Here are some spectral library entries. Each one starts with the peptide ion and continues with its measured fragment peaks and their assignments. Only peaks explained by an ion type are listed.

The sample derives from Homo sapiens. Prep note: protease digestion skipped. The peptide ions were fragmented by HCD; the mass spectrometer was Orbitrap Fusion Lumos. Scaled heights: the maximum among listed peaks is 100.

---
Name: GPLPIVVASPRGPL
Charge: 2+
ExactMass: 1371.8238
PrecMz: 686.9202
data:
  127.087: 36  # a2
  155.082: 66  # b2
  211.144: 57  # y2-H2O
  268.165: 20  # b3
  310.212: 41  # internal-PIV
  409.280: 17  # internal-PIVV
  539.330: 15  # y5
  553.341: 31  # y11^2+
  626.364: 40  # y6
  697.400: 86  # y7
  796.469: 100  # y8
  895.538: 95  # y9
  1008.622: 22  # y10
  1105.675: 94  # y11
ID confidence: almost certain, 99%

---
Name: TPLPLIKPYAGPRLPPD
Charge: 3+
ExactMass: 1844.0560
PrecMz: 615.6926
data:
  136.076: 12  # imm(Y)
  171.113: 23  # a2
  183.149: 28  # internal-PL-CO
  199.108: 29  # b2
  211.144: 40  # internal-PL
  231.098: 7  # y2
  242.186: 13  # internal-IK
  294.181: 7  # b3-H2O
  312.192: 25  # b3
  324.228: 23  # internal-LPL
  328.150: 15  # y3
  452.324: 10  # internal-PLIK
  511.965: 10  # y14^3+
  512.299: 12  # y14^3+ isotope
  541.786: 9  # y10^2+
  605.833: 12  # y11^2+
  662.375: 6  # y12^2+
  694.390: 7  # y6
  718.918: 6  # y13^2+
  751.411: 16  # y7
  759.468: 6  # b14^2+
  767.444: 100  # y14^2+
  822.449: 14  # y8
  823.987: 14  # y15^2+
  985.511: 6  # y9
  1082.564: 71  # y10
  1210.660: 9  # y11
ID confidence: almost certain, 99%

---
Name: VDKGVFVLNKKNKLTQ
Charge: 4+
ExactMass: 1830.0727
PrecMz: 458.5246
data:
  120.081: 60  # imm(F)
  130.050: 16  # y1-NH3
  147.076: 33  # y1
  236.150: 20  # y4-H2O^2+
  243.145: 10  # internal-NK
  244.129: 14  # internal-DK
  248.124: 30  # y2
  304.165: 10  # internal-GVF
  372.224: 20  # a4
  400.219: 15  # b4
  430.272: 9  # y7^2+
  471.295: 14  # y4-H2O
  478.781: 10  # y8-NH3^2+
  487.294: 35  # y8^2+
  499.288: 27  # b5
  535.324: 19  # y9-NH3^2+
  539.668: 9  # y14^3+
  543.835: 100  # y9^2+
  578.009: 32  # y15^3+
  584.860: 10  # y10-NH3^2+
  593.370: 59  # y10^2+
  603.347: 14  # y5
  618.363: 9  # a6
  646.357: 44  # b6
  666.905: 30  # y11^2+
  731.442: 24  # y6
  736.438: 9  # y13-NH3^2+
  744.950: 40  # y13^2+
  859.536: 10  # y7
  973.582: 11  # y8
ID confidence: almost certain, 99%